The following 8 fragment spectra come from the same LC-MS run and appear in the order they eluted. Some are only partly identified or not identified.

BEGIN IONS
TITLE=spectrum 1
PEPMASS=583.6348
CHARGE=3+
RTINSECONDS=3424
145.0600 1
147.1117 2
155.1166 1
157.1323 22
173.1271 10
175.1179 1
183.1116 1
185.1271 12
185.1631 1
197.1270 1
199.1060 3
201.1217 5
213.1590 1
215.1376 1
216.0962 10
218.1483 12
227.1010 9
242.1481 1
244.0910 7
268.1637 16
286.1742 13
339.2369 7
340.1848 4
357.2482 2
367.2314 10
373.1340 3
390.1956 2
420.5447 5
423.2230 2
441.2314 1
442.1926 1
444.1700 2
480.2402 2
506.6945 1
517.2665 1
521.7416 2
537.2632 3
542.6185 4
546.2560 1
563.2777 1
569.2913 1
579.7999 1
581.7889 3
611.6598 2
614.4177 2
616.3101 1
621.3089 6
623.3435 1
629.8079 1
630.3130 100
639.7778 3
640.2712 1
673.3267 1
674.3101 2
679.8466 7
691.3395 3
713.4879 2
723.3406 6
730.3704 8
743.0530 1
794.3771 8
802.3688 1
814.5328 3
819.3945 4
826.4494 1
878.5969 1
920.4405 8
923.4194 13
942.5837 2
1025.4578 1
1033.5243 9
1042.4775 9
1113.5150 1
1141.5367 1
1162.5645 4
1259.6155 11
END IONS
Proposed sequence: ALTVPELTQQMFD[Carbamidomethyl]AK [70%]; something unlisted [30%]
Interpreted peaks: 147.1117 is y1, 157.1323 is a2, 185.1271 is b2, 201.1217 is y2-NH3, 218.1483 is y2, 268.1637 is b3-H2O, 286.1742 is b3, 340.1848 is PEL internal, 367.2314 is b4-H2O, 390.1956 is y3, 441.2314 is PELT internal, 537.2632 is y4, 569.2913 is PELTQ internal, 674.3101 is y11-NH3++, 1025.4578 is y8

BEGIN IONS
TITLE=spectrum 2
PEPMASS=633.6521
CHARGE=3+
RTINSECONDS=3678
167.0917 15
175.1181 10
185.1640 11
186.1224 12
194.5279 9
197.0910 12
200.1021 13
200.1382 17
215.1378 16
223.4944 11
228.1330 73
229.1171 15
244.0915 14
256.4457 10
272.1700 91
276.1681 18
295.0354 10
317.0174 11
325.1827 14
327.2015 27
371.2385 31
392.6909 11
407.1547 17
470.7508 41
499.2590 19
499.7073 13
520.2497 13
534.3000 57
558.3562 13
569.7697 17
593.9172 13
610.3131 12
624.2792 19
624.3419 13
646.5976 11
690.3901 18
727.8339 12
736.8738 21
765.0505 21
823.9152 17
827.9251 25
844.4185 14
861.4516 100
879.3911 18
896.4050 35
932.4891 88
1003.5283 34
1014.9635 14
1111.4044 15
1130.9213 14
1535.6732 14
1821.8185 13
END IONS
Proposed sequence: INVYYNEAAGNK[Formyl]YVPR [90%]
Share of listed intensity explained: 57%; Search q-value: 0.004
Interpreted peaks: 175.1181 is y1, 186.1224 is y3++, 200.1021 is AAG internal, 200.1382 is a2, 228.1330 is b2, 244.0915 is NE internal, 272.1700 is y2, 327.2015 is b3, 371.2385 is y3, 407.1547 is YNE internal, 534.3000 is y4, 690.3901 is y5, 844.4185 is y7-NH3, 861.4516 is y7, 879.3911 is b7-NH3, 896.4050 is b7, 932.4891 is y8, 1003.5283 is y9

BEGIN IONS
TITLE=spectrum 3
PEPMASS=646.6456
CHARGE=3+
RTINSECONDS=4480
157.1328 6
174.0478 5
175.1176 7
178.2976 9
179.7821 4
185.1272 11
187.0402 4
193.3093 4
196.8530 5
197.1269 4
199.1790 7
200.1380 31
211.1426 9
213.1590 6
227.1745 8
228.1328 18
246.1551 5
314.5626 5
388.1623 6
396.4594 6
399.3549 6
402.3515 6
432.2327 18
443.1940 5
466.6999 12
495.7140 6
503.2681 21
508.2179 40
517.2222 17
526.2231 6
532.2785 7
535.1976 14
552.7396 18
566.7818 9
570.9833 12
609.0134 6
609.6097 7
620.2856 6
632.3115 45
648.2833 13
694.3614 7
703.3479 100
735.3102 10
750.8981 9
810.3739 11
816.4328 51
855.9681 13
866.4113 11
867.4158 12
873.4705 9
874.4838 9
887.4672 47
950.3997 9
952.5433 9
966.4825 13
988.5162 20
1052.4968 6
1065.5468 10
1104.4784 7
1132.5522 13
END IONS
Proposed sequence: [Carbamidomethyl]-AVC[Carbamidomethyl]M[Oxidation]LSNTTAIAEAWAR [70%]; something unlisted [30%]
Interpreted peaks: 157.1328 is AI-CO internal, 175.1176 is y1, 185.1272 is AI internal, 200.1380 is a2, 228.1328 is b2, 246.1551 is y2, 388.1623 is b3, 432.2327 is y3, 503.2681 is y4, 535.1976 is b4, 620.2856 is a5, 632.3115 is y5, 648.2833 is b5, 703.3479 is y6, 735.3102 is b6, 816.4328 is y7, 887.4672 is y8, 950.3997 is b8, 988.5162 is y9, 1104.4784 is b10-H2O

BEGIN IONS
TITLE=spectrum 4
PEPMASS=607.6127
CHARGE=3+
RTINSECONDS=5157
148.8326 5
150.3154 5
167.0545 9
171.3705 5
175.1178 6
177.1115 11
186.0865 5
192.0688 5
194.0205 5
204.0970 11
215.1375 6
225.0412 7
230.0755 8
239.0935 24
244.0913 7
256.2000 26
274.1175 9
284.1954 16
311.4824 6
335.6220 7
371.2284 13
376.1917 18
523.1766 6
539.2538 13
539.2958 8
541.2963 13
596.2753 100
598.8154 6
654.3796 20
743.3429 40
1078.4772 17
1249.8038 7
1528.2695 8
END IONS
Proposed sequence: [Carbamidomethyl]-LISWYDNEFGYSNR [70%]; something unlisted [30%]
Interpreted peaks: 175.1178 is y1, 230.0755 is DN internal, 244.0913 is NE internal, 256.2000 is a2, 274.1175 is SW internal, 284.1954 is b2, 371.2284 is b3, 376.1917 is y3, 539.2538 is y4, 539.2958 is b4-H2O, 596.2753 is y5, 743.3429 is y6, 1078.4772 is b8

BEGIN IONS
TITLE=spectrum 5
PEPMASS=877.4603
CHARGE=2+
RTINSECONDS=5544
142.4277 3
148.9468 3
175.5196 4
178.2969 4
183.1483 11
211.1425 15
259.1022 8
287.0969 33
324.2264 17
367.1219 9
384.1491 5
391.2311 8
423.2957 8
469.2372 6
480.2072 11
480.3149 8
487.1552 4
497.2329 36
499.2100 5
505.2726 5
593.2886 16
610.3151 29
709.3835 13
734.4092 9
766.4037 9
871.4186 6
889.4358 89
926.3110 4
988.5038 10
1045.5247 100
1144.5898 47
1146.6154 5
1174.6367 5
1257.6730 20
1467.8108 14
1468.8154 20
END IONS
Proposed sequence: [Carbamidomethyl]-NDPLLVGVPASENPFK [55%]; ND[Carbamidomethyl]PLLVGVPASENPFK [15%]; something unlisted [30%]
Interpreted peaks, assuming the first: 183.1483 is PL-CO internal, 211.1425 is PL internal, 259.1022 is a2, 287.0969 is b2, 324.2264 is PLL internal, 367.1219 is b3-NH3, 384.1491 is b3, 391.2311 is y3, 423.2957 is PLLV internal, 469.2372 is a4, 480.2072 is b4-NH3, 480.3149 is PLLVG internal, 497.2329 is b4, 499.2100 is PASEN internal, 505.2726 is y4, 593.2886 is b5-NH3, 610.3151 is b5, 709.3835 is b6, 734.4092 is y14++, 766.4037 is b7, 871.4186 is y8-H2O, 889.4358 is y8, 988.5038 is y9, 1045.5247 is y10, 1144.5898 is y11, 1257.6730 is y12, 1467.8108 is y14, 1468.8154 is y14 M+1

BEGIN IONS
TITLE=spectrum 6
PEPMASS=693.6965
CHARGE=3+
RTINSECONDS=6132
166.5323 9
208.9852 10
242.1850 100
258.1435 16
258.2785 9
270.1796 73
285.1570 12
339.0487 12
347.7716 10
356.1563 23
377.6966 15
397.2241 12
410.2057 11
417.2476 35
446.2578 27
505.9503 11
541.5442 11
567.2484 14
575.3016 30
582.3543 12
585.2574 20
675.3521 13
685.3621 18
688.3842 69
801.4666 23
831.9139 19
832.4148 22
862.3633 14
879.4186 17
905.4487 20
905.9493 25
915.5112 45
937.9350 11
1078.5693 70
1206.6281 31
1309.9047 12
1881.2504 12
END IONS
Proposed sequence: [Carbamidomethyl]-VLFPGNSTQYNILEGLEK [70%]; something unlisted [30%]
Interpreted peaks: 242.1850 is a2, 258.1435 is y2-H2O, 270.1796 is b2, 356.1563 is PGNS internal, 417.2476 is b3, 446.2578 is y4, 575.3016 is y5, 585.2574 is PGNSTQ internal, 685.3621 is b6, 688.3842 is y6, 801.4666 is y7, 831.9139 is y15++, 832.4148 is y15++ M+1, 905.4487 is y16++, 905.9493 is y16++ M+1, 915.5112 is y8, 1078.5693 is y9, 1206.6281 is y10

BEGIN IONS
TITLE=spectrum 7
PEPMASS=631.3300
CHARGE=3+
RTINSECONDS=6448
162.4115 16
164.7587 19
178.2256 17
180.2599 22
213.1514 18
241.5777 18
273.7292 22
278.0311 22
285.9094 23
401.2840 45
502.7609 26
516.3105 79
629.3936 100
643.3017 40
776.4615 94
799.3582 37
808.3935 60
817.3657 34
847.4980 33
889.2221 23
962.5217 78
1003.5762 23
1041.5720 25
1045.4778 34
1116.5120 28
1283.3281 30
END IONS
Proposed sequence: [Carbamidomethyl]-KNDEVSSLDAFLDLIR [50%]; K[Carbamidomethyl]NDEVSSLDAFLDLIR [10%]; KND[Carbamidomethyl]EVSSLDAFLDLIR [5%]; something unlisted [35%]
Interpreted peaks, assuming the first: 401.2840 is y3, 516.3105 is y4, 629.3936 is y5, 643.3017 is b5, 776.4615 is y6, 799.3582 is b7-H2O, 817.3657 is b7, 847.4980 is y7, 962.5217 is y8, 1045.4778 is b9, 1116.5120 is b10

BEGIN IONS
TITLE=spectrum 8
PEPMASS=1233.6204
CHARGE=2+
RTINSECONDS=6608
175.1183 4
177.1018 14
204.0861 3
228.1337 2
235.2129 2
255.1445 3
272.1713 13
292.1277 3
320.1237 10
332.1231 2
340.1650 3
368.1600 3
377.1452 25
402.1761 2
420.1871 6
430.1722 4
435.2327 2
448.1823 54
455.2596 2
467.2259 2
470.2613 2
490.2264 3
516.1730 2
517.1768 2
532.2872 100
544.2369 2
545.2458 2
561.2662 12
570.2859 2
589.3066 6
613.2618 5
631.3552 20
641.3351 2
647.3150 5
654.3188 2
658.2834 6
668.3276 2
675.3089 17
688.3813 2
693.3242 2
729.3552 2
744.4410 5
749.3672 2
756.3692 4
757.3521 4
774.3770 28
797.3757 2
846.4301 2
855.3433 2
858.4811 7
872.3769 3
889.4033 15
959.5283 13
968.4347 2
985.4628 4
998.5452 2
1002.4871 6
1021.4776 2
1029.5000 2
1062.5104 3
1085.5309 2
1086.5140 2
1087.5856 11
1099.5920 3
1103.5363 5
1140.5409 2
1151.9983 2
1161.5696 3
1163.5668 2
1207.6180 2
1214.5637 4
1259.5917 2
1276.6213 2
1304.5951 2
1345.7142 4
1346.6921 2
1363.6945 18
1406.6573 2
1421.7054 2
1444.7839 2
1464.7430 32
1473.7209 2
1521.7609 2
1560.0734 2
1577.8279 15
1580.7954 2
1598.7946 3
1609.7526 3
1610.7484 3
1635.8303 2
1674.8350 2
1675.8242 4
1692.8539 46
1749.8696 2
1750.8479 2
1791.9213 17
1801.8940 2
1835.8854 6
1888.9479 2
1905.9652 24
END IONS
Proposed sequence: FD[Carbamidomethyl]GALNVDLTEFQTNLVPYPR [40%]; [Carbamidomethyl]-FDGALNVDLTEFQTNLVPYPR [20%]; something unlisted [40%]
Interpreted peaks, assuming the first: 175.1183 is y1, 228.1337 is LN internal, 255.1445 is y2-NH3, 272.1713 is y2, 292.1277 is a2, 320.1237 is b2, 377.1452 is b3, 420.1871 is a4, 430.1722 is b4-H2O, 435.2327 is y3, 448.1823 is b4, 532.2872 is y4, 561.2662 is b5, 631.3552 is y5, 647.3150 is a6, 658.2834 is b6-NH3, 675.3089 is b6, 744.4410 is y6, 756.3692 is b7-H2O, 757.3521 is b7-NH3, 774.3770 is b7, 858.4811 is y7, 872.3769 is b8-NH3, 889.4033 is b8, 959.5283 is y8, 985.4628 is b9-NH3, 1002.4871 is b9, 1085.5309 is b10-H2O, 1086.5140 is b10-NH3, 1087.5856 is y9, 1103.5363 is b10, 1214.5637 is b11-H2O, 1363.6945 is y11, 1464.7430 is y12, 1577.8279 is y13, 1674.8350 is y14-H2O, 1675.8242 is y14-NH3, 1692.8539 is y14, 1791.9213 is y15, 1835.8854 is b16, 1888.9479 is y16-NH3, 1905.9652 is y16

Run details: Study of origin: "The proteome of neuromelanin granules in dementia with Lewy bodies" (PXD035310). The biological material was derived from Homo sapiens. Exploratory study of the proteome of neuromelanin granules and the surrounding substantia nigra tissue, isolated by laser microdissection from post-mortem brains of dementia with Lewy bodies cases and healthy controls. Global label-free data-dependent proteomics was validated by targeted parallel reaction monitoring. Proteins were cut into peptides with trypsin. Spectra were recorded on Orbitrap Fusion Lumos using HCD fragmentation.